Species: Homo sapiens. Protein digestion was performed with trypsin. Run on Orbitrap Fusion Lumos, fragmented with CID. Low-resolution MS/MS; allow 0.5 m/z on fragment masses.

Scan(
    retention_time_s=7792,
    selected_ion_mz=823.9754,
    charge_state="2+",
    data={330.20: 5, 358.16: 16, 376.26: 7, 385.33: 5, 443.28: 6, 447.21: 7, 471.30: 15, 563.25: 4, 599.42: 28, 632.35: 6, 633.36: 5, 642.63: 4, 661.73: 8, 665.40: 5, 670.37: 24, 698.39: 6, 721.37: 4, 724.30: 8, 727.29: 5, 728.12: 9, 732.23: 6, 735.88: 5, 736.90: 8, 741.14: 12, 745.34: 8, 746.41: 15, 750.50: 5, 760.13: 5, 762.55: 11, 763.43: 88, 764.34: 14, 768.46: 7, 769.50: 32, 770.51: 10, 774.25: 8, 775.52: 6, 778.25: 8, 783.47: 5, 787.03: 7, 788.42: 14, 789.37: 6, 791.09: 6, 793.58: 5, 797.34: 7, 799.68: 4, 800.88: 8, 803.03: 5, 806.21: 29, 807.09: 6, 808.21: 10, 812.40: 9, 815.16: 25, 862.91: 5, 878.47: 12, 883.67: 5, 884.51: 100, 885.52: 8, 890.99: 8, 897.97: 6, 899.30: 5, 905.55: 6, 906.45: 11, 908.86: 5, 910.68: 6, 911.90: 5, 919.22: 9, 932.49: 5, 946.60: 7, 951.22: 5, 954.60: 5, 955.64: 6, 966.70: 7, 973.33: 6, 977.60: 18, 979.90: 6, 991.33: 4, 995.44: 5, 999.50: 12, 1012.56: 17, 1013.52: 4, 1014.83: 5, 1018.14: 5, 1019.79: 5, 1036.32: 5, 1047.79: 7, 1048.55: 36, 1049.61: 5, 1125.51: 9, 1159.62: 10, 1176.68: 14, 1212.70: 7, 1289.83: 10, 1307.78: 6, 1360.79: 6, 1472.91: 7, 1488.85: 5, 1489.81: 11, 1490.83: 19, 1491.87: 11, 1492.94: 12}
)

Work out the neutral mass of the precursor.
The m/z less the proton mass (1.00728), all multiplied by 2, is 1645.936 Da.

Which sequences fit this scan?
[TMT6plex]-GALQAVDQLSLFR (0.99)

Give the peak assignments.
330.20 (a2); 358.16 (b2); 443.28 (a3); 471.30 (b3); 599.42 (b4); 670.37 (b5); 745.34 (y6-H2O); 746.41 (y6-NH3); 763.43 (y6); 764.34 (y6 isotope); 769.50 (b6); 770.51 (b6 isotope); 815.16 (p-H2O++); 878.47 (y7); 884.51 (b7); 885.52 (b7 isotope); 977.60 (y8); 995.44 (b8-NH3); 1012.56 (b8); 1013.52 (b8 isotope); 1048.55 (y9); 1049.61 (y9 isotope); 1125.51 (b9); 1159.62 (y10-NH3); 1176.68 (y10); 1212.70 (b10); 1289.83 (y11); 1307.78 (b11-H2O); 1360.79 (y12); 1472.91 (b12)

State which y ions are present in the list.
y6, y7, y8, y9, y10, y11 and y12.

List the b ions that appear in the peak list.
b2, b3, b4, b5, b6, b7, b8, b9, b10 and b12.

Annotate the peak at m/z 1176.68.
mz=1176.68; ion=y10; description=the last 10 residues (QAVDQLSLFR), charge 1+